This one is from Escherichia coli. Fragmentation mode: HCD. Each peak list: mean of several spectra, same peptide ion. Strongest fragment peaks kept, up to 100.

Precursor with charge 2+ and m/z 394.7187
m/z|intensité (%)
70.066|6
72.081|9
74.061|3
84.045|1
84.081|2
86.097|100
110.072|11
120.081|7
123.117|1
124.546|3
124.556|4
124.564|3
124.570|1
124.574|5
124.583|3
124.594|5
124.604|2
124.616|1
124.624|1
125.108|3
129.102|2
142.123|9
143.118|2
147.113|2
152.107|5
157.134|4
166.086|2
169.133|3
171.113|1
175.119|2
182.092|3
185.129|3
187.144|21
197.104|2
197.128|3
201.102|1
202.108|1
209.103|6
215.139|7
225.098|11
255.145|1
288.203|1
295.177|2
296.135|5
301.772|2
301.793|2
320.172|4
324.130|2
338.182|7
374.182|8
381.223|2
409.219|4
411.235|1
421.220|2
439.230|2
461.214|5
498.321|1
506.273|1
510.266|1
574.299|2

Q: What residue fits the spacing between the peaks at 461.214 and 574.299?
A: The observed gap, 113.085, agrees with the residue mass of leucine or isoleucine (L/I), 113.084.

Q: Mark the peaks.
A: 74.06 [imm. T] | 86.10 [imm. L/I] | 110.07 [imm. H] | 120.08 [imm. F] | 166.09 [y1] | 187.14 [a2] | 197.10 [internal-SH-CO] | 197.13 [b2-H2O] | 209.10 [internal-HA] | 215.14 [b2] | 225.10 [internal-SH] | 296.14 [internal-SHA] | 320.17 [internal-ISH-H2O] | 338.18 [internal-ISH] | 374.18 [y3] | 409.22 [internal-ISHA] | 439.23 [internal-TISH] | 461.21 [y4] | 574.30 [y5]

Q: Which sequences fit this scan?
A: LTISHAF (very high, 99%)

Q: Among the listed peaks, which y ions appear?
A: y1, y3, y4 and y5.

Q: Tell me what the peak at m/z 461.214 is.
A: Ion: y4. m/z: 461.214. Corresponds to the last 4 residues (SHAF), charge 1+.

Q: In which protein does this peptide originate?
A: Uncharacterized protein YahJ (yahJ, P77554), residues 304 to 310.

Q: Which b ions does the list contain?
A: b2.